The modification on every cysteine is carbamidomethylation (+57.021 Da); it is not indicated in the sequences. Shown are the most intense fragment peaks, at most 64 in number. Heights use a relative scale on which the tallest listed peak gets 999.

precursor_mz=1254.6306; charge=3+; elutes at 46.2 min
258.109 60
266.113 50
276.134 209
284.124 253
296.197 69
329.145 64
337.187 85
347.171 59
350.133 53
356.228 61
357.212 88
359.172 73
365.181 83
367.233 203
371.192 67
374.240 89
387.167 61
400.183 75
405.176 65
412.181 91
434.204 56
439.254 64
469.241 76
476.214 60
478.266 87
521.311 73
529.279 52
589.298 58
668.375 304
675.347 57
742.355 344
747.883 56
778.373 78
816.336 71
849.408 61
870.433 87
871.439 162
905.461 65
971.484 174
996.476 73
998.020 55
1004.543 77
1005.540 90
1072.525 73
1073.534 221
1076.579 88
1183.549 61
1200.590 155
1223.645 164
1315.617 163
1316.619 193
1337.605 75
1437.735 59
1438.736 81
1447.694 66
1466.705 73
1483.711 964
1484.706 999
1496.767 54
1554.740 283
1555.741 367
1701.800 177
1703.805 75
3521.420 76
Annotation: y13 M+1 1484.706; y13 1483.711; y14 M+1 1555.741; y13++ 742.355; y5 668.375; y14 1554.740; internal-PAD 284.124; internal-QF 276.134; b4-H2O 367.233; y11 M+1 1316.619; y15 1701.800; y8 971.484; y11 1315.617; y10 1200.590; internal-PADQ 412.181; b9 M+1 1005.540; y3 374.240; y3-NH3 357.212; y7 870.433; b13 M+1 1438.736; b9 1004.543; internal-DNVA 400.183; y4 521.311; y9 1072.525; b3-H2O 296.197; internal-IEQ 371.192; internal-EQF 405.176; internal-DNV 329.145; internal-PVIE 439.254; y3-H2O 356.228; y10-NH3 1183.549; internal-EQF-H2O 387.167; internal-EQ 258.109; internal-EQFA 476.214; internal-QFA 347.171; b13 1437.735; b14++ 747.883; internal-AFSQ 434.204; internal-SDF 350.133
Putative IDs:
- ILSAYKDNVAFSQGPVIEQFAPADQTTSDFFQVK (very likely)
Molecular formula: C172H257N41O54; Matched intensity: 76%; Bond coverage: 14 of 33; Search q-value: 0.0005; Residues whose order the peaks leave open: I1-V9, A10-Q13, P15-Q19, P22-A23, S28-D29, Q32-K34

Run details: The proteins were cleaved with trypsin. Precursors were fragmented using HCD; instrument: Q Exactive.